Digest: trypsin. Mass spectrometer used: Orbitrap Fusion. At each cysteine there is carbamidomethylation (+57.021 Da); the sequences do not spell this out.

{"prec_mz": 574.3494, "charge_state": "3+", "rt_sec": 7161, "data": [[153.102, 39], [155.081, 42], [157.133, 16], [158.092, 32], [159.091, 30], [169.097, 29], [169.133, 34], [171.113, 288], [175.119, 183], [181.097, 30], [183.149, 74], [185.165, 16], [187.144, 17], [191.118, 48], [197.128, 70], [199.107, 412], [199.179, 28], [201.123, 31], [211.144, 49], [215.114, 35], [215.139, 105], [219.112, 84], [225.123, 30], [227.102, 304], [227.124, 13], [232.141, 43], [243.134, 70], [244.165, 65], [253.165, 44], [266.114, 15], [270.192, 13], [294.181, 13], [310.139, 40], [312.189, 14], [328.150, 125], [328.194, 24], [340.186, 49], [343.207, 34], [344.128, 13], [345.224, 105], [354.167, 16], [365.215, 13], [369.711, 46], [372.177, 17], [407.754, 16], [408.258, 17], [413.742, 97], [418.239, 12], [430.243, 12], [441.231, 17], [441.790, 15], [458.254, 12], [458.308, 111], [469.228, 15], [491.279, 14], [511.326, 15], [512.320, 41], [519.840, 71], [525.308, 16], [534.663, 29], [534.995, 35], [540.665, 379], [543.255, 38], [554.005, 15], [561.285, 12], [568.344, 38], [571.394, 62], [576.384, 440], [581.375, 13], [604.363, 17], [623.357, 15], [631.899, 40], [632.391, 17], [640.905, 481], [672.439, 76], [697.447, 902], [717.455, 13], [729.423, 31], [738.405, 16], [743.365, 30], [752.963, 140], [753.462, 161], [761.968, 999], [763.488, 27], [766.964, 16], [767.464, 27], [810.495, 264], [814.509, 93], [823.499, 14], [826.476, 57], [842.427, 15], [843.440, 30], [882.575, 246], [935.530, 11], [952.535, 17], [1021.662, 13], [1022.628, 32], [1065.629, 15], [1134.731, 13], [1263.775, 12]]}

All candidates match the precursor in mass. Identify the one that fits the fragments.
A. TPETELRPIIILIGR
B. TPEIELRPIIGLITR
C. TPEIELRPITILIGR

Best fit: C

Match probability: 99%
What each peak is: {"761.968": "y13 2+", "697.447": "y12 2+", "640.905": "y11 2+", "576.384": "y10 2+", "199.107": "b2", "540.665": "y14 3+", "227.102": "int. PE", "171.113": "a2", "810.495": "y14 2+", "882.575": "y8", "175.119": "y1", "753.462": "y13-NH3 2+", "752.963": "y13-H2O 2+", "328.150": "b3", "458.308": "y4", "345.224": "y3", "215.139": "int. IT", "672.439": "y6", "183.149": "int. PI-CO", "519.840": "y9 2+", "197.128": "int. IT-H2O", "243.134": "int. EI", "571.394": "y5", "340.186": "int. PEI", "211.144": "int. PI", "232.141": "y2", "512.320": "int. IELR", "310.139": "b3-H2O", "631.899": "y11-H2O 2+", "568.344": "parent-H2O 3+", "215.114": "y2-NH3", "158.092": "y1-NH3", "225.123": "int. EI-H2O", "181.097": "b2-H2O", "328.194": "y3-NH3", "441.231": "b4", "187.144": "int. IT-CO", "372.177": "int. EIE", "632.391": "y11-NH3 2+", "354.167": "int. EIE-H2O", "511.326": "y9-NH3 2+", "441.790": "y8 2+", "469.228": "int. PEIE", "623.357": "b11-H2O 2+", "312.189": "int. PIT", "294.181": "int. PIT-H2O", "270.192": "int. LR", "1134.731": "y10-NH3", "1263.775": "y11-NH3"}